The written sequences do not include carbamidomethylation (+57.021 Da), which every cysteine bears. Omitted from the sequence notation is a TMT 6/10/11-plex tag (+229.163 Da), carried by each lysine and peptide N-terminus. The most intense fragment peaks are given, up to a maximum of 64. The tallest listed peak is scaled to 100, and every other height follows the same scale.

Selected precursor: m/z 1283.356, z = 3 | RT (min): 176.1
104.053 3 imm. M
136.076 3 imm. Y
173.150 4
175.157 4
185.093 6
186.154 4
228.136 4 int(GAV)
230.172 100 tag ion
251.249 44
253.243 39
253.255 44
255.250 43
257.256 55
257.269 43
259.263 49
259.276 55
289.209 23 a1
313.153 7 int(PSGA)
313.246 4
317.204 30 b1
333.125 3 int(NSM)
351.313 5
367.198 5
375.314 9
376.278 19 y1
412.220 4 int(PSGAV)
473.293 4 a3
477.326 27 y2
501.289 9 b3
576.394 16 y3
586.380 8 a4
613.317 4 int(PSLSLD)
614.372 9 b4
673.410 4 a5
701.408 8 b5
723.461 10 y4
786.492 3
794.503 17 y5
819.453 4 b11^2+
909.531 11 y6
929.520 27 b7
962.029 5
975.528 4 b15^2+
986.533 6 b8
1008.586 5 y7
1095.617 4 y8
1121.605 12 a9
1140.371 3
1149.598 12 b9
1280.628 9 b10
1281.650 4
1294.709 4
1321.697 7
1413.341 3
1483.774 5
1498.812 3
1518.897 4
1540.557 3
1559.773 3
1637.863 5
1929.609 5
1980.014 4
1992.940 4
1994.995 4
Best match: SPSLSLDGYMKPSGAVQINSMMSVDAFVTK [0.99]
Formula: C161[13C]12H282N37[15N]3O51S3
Intensity explained: 46%
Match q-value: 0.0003
Precursor neutral mass: 3847.046 Da
Residues whose order the peaks leave open: P2-S3, L6-D7, P12-A15, V16-M22

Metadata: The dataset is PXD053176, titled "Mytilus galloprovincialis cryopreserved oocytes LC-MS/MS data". Species sampled: Mytilus galloprovincialis. Proteins were proteolysed with trypsin. Tandem mass spectra were obtained on LTQ Orbitrap Elite.